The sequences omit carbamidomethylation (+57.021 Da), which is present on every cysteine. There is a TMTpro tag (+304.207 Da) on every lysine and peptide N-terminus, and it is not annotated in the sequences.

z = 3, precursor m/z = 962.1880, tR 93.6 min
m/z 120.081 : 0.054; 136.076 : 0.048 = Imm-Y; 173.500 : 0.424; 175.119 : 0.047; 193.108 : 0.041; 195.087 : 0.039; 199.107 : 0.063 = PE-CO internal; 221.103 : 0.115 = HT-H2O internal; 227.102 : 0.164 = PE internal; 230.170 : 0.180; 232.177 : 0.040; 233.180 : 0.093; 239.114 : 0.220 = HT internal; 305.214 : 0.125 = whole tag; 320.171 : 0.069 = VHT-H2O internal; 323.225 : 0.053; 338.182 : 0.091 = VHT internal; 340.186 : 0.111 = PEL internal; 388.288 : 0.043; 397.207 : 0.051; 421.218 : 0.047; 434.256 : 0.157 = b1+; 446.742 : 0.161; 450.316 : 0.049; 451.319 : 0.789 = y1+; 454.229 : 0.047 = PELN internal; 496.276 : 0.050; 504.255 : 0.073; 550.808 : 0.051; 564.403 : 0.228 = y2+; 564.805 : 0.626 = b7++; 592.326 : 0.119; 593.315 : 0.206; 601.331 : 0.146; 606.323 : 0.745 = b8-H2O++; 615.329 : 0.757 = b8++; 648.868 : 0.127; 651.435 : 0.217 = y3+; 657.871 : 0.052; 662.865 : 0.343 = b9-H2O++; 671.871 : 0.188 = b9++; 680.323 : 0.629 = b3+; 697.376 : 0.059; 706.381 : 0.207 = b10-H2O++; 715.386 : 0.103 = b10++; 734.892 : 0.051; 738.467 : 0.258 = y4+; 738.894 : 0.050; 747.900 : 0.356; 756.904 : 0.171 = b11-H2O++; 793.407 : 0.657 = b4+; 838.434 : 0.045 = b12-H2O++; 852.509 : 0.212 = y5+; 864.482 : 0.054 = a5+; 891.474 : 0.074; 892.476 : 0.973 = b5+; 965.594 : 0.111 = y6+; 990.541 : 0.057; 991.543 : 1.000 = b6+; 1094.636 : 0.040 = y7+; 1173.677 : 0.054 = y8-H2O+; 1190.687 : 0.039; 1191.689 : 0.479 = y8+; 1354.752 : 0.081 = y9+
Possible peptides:
1. EMDIVVHTLSTYPELNSSIK [99%]
Modifications: only the fixed ones
Calculated monoisotopic mass: 2883.5549 Da
Error: -4.4 ppm
Matched intensity: 78%
Observed mass: 2883.542 Da

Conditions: Source species: Rattus norvegicus. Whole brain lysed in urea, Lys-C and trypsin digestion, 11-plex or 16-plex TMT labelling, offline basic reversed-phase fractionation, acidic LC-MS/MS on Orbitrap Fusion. Sample details: material: whole brain. Digestion was done with trypsin. Instrument = Orbitrap Fusion; fragmentation = HCD.